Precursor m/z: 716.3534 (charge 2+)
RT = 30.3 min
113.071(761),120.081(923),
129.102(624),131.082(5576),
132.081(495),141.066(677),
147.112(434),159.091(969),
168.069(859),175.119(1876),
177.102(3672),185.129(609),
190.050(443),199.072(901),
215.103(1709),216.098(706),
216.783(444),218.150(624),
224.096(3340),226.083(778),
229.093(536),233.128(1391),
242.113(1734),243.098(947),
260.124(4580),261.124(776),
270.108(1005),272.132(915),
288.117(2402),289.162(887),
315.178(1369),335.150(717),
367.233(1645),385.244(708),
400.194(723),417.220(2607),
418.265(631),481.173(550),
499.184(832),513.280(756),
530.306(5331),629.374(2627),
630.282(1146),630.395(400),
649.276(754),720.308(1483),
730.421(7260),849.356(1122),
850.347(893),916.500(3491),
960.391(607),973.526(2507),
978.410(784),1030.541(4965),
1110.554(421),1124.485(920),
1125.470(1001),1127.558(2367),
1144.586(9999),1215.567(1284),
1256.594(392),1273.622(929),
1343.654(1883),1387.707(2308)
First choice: [+57.0215]-TENGGWTVIQNR
Posterior probability: 80%
Measured neutral mass: 1430.692 Da
Fragment assignments: 131.082 is a1, 159.091 is imm W, 175.119 is y1, 229.093 is int NGG, 260.124 is a2, 270.108 is b2-H2O, 272.132 is y2-NH3, 288.117 is b2, 289.162 is y2, 400.194 is y3-NH3, 417.220 is y3, 499.184 is b5-NH3, 513.280 is y4-NH3, 530.306 is y4, 629.374 is y5, 730.421 is y6, 916.500 is y7, 973.526 is y8, 1030.541 is y9, 1127.558 is y10-NH3, 1144.586 is y10, 1256.594 is y11-NH3, 1273.622 is y11

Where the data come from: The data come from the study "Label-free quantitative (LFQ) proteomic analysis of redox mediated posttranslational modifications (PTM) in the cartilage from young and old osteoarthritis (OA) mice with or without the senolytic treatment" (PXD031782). Source organism: Mus musculus. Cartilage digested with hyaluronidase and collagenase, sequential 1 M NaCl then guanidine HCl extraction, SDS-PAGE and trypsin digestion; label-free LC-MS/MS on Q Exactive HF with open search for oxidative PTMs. Experimental condition: strain: C57BL/6; material: knee joint cartilage; health: osteoarthritis (anterior cruciate ligament transection). The enzyme used for digestion was trypsin. Measured on Q Exactive HF.